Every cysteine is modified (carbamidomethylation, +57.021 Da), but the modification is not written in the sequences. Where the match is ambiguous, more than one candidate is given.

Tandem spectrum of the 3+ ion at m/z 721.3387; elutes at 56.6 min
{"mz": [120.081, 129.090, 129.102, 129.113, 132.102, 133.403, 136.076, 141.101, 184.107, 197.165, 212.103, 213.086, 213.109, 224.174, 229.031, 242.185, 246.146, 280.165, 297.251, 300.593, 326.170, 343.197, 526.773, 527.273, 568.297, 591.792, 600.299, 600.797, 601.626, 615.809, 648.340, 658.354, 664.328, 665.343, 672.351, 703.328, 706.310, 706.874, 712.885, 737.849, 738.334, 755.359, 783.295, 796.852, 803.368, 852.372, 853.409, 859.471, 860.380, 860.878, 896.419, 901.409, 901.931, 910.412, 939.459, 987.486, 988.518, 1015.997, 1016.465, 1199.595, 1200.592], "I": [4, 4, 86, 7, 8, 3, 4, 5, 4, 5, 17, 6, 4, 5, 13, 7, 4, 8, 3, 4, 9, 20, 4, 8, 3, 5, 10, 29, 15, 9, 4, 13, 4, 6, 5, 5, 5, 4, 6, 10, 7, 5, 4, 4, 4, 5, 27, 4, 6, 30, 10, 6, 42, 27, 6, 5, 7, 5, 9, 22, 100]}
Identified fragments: [(129.102, "b2++"), (860.878, "b14++"), (910.412, "b15++"), (343.197, "y3"), (737.849, "b12++"), (326.170, "y3-NH3"), (132.102, "y1"), (901.409, "b15-H2O++"), (852.372, "b14-NH3++"), (803.368, "y7"), (246.146, "y2"), (136.076, "imm Y"), (664.328, "b5")]
Proposed peptide: KKYEDICPSTHN[+0.9840]MDVPNI, 50% or KKYEDICPSTHNMDVPNI at M+1, 30%
Measured neutral mass: 2160.994 Da

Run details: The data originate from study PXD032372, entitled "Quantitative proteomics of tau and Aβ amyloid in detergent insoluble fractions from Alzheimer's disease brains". The sample material stems from Homo sapiens. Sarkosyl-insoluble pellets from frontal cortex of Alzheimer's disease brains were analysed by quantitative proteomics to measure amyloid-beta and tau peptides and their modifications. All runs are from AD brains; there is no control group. Sample details: material: frontal cortex; clinical group: Alzheimer's disease. Protease for the digest: Lys-N. Fragmentation by HCD; spectra measured on Orbitrap Eclipse.